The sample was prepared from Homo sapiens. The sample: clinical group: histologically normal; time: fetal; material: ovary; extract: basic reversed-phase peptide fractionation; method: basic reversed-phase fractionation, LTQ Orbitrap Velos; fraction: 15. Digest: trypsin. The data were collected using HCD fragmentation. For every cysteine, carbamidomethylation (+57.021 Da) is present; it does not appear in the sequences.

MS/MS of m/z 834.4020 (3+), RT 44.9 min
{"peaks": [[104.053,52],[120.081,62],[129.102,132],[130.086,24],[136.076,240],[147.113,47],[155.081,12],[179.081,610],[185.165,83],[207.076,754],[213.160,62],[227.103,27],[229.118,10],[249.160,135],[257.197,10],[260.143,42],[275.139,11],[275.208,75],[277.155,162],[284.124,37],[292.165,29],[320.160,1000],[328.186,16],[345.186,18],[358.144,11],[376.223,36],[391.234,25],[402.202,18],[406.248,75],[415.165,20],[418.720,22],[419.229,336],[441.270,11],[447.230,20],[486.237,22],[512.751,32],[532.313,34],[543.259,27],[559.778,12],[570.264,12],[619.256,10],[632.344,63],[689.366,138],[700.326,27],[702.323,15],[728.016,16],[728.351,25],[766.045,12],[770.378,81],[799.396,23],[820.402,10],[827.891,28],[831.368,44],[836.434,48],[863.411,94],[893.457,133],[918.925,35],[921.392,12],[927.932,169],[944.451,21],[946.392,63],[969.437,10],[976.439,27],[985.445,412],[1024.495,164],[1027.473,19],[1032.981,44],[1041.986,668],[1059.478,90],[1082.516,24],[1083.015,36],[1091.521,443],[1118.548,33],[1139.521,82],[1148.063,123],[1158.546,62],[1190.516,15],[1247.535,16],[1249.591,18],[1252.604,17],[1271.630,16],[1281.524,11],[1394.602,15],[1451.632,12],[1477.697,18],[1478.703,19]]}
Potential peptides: {"(+43.01)-YLVLDEADRMLDMGFGPEMKK": 0.99}
Molecular formula: C109H173N27O34S3
Precursor mass error: +1.7 ppm
Bonds covered: 19 of 20
Source protein: Probable ATP-dependent RNA helicase DDX4 (DDX4, Q9NQI0)
Measured neutral mass: 2500.184 Da
Fragment ions:
  147.113 y_1
  275.208 y_2
  406.248 y_3
  632.344 y_5
  689.366 y_6
  345.186 y_6^2
  836.434 y_7
  418.720 y_7^2
  893.457 y_8
  447.230 y_8^2
  1024.495 y_9
  512.751 y_9^2
  1139.521 y_10
  570.264 y_10^2
  1252.604 y_11
  770.378 y_13^2
  827.891 y_14^2
  863.411 y_15^2
  927.932 y_16^2
  985.445 y_17^2
  1041.986 y_18^2
  1091.521 y_19^2
  728.016 y_19^3
  1148.063 y_20^2
  207.076 b_1
  320.160 b_2
  419.229 b_3
  532.313 b_4
  1118.548 b_9
  559.778 b_9^2
  1249.591 b_10
  1477.697 b_12
  129.102 y_1-H2O
  130.086 y_1-NH3
  257.197 y_2-H2O
  918.925 y_16-H2O^2
  976.439 y_17-H2O^2
  1032.981 y_18-H2O^2
  1082.516 y_19-H2O^2
  1083.015 y_19-NH3^2
  179.081 a_1
  292.165 a_2
  391.234 a_3
  155.081 GP internal
  185.165 LV-CO internal
  213.160 LV internal
  227.103 PE internal
  229.118 LD internal
  260.143 MK internal
  284.124 GPE internal
  328.186 VLD internal
  358.144 PEM internal
  415.165 GPEM internal
  441.270 LVLD internal
  486.237 PEMK internal
  104.053 imm(M)
  120.081 imm(F)
  136.076 imm(Y)
  728.351 y_19^3 iso1
  1478.703 b_12 iso1